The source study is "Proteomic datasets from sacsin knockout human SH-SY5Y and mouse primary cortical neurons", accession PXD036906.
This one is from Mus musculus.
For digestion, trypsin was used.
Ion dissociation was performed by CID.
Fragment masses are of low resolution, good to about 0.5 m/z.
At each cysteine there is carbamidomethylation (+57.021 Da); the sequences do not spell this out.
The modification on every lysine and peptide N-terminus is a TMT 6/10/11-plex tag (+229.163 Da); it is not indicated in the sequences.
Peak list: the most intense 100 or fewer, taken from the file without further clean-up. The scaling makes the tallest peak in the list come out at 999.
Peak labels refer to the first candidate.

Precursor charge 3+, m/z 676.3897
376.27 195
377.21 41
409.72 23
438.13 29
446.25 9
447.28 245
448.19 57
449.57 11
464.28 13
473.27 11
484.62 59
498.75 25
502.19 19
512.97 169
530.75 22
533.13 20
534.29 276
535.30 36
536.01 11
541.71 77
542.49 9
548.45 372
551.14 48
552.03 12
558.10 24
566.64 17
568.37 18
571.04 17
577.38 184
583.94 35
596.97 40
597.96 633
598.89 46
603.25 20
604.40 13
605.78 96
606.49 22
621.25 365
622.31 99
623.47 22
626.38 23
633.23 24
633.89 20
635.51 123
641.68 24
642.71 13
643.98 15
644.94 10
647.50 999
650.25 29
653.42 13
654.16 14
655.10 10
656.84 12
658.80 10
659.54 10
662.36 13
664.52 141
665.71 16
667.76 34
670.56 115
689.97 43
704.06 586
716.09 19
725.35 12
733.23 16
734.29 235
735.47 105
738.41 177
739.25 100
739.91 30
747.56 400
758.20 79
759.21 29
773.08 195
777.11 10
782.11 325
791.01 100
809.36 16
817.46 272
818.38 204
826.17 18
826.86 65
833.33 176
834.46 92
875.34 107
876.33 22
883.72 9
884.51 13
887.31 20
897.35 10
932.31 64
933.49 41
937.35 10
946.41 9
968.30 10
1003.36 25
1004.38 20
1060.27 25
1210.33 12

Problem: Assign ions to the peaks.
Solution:
- y1 +K, 376.27
- y2 +A, 447.28
- y3 +S, 534.29
- y4 +S, 621.25
- y5 +I, 734.29
- y6 +V, 833.33
- y10++, 635.51
- b5, 758.20
- b7++ +EH, 512.97
- b8++ +A, 548.45
- b9++ +V, 597.96
- b10++ +V, 647.50
- b11++ +I, 704.06
- b12++ +S, 747.56
- b13++ +S, 791.01
- b12-H2O++, 738.41
- b13-H2O++, 782.11
- b14-H2O++, 817.46
- precursor-H2O+++, 670.56
- y1 isotope, 377.21
- y2 isotope, 448.19
- y3 isotope, 535.30
- y4 isotope, 622.31
- y5 isotope, 735.47
- b5 isotope, 759.21
- y6 isotope, 834.46

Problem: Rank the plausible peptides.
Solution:
1. IVNSDEHAVVISSAK | 99%

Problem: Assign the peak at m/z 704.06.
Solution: m/z 704.06 represents b11++, namely the first 11 residues (IVNSDEHAVVI), charge 2+.

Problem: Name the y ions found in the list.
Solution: y1, y2, y3, y4, y5, y6 and y10.